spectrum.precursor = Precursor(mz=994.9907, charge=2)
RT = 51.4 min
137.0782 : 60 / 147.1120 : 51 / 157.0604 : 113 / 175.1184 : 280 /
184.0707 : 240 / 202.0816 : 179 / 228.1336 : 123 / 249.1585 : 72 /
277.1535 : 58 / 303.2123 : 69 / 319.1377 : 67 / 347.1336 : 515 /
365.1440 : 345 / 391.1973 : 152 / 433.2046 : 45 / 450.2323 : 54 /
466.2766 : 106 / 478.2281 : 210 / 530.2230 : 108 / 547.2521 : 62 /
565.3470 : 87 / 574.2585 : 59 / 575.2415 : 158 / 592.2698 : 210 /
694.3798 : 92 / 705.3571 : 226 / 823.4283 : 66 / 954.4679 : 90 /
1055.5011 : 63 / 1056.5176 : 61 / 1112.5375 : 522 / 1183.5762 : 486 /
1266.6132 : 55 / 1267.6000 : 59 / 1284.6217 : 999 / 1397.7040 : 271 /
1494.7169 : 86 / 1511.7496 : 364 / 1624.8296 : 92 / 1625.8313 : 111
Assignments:
175.12  y1
184.07  b2-H2O
202.08  b2
228.13  internal-LN
249.16  internal-YL-CO
277.15  internal-YL
303.21  y2
347.13  b3-H2O
365.14  b3
391.20  internal-YLN
450.23  a4
466.28  y3
478.23  b4
565.35  y4
574.26  b5-H2O
575.24  b5-NH3
592.27  b5
694.38  y5
705.36  b6
823.43  y6
954.47  y7
1112.54  y9
1183.58  y10
1266.61  y11-H2O
1267.60  y11-NH3
1284.62  y11
1397.70  y12
1494.72  y13-NH3
1511.75  y13
1624.83  y14
1625.83  y14 13C
Assignment: [Carbamidomethyl]-GSYLNITAGTMEEVYKR (70%); else something unlisted (30%)
Measured neutral mass: 1987.967 Da

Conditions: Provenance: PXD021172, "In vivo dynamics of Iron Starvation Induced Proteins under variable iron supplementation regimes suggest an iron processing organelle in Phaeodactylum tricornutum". The sample was prepared from Phaeodactylum tricornutum. Recorded for this sample: material: cells. Peptides were produced with trypsin as the protease. Instrument for these spectra: Q Exactive Plus.